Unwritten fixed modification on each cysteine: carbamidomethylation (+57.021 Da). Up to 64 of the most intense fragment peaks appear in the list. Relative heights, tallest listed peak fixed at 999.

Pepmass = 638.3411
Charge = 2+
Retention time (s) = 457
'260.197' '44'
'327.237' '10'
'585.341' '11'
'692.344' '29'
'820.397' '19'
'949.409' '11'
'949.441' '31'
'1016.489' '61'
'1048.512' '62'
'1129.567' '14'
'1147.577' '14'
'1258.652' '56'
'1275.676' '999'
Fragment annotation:
ion	m/z
y2 +IK	260.197
y6	692.344
y7 +Q	820.397
y8 +E	949.441
y9 +V	1048.512
y10 +V	1147.577
b3 +KVV	327.237
b9	1016.489
b10 +I	1129.567
precursor	1275.676
First choice: KVVEQSTEDIK
Confidence: 99%
Chemical formula: C54H94N14O21 | Calculated mass: 1274.6718 Da | Mass error: -3.2 ppm | Protein match: starch synthase (Amuc_1869, B2UN72) | Residues: 401-411 | Protein's organism: Akkermansia muciniphila | Order taken from the database: S6-D9

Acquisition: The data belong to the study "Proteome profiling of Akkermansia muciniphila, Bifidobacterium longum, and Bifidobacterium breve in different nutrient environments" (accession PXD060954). Origin (species): Akkermansia muciniphila ATCC BAA-835. Sample details: strain: ATCC BAA-835; treatment: monoculture; medium: BHI base medium; material: cell pellet; time: 24 h. Proteolytic enzyme: trypsin. The spectra were recorded on timsTOF Pro.